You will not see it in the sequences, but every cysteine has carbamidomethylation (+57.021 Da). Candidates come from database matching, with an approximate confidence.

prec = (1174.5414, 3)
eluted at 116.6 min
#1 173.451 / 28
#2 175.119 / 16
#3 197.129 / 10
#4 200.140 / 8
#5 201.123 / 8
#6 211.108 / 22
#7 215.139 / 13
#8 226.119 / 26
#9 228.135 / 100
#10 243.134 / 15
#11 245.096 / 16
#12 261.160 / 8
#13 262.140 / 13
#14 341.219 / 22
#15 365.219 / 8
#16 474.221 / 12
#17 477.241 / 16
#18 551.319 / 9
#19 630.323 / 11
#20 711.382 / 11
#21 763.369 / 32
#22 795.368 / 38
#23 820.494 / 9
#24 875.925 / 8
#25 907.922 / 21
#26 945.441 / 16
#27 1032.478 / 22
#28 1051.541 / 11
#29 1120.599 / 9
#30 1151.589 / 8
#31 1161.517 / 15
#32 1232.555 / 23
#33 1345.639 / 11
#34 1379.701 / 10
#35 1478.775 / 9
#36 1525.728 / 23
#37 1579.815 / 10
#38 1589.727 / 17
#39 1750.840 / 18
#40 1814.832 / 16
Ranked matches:
* VQIFDTLM[+15.9949]DLDDDGIPQPM[+15.9949]LAESWERPDDK (confidence 0.90)
Modifications: oxidation on M8 and oxidation on M19
Molecular formula: C152H233N37O55S2
Error: +0.3 ppm
Explained intensity: 75%
Protein: ABC transporter, substrate-binding protein, family 5 (oppA3, D5RBV3)
Stretches of unproven order: V1-Q2, F4-I15, P16-Q17, P18-M19, W24-E25, P27-D28, D29-K30
Peak assignments: int TL-H2O 197.129, a2 200.140, b2-NH3 211.108, int TL 215.139, int PQ 226.119, b2 228.135, int PM[+15.9949] 245.096, int IF 261.160, y2 262.140, b3 341.219, y4 474.221, y5 630.323, y13-CH4SO++ 763.369, y13++ 795.368, y15-CH4SO++ 875.925, y15++ 907.922, y7 945.441, y8 1032.478, y9 1161.517, y10 1232.555, y11 1345.639, y13-CH4SO 1525.728, y13 1589.727, y15-CH4SO 1750.840, y15 1814.832

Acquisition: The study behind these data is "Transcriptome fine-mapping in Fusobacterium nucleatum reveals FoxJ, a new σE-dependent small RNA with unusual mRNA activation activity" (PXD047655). The biological material was derived from Fusobacterium nucleatum subsp. nucleatum ATCC 23726. Recorded for this sample: strain: ATCC 23726; material: cells; genome: NZ_CP028109.1. The protein sample was treated with trypsin for digestion. The spectra come from Orbitrap Fusion, and fragmentation was by HCD.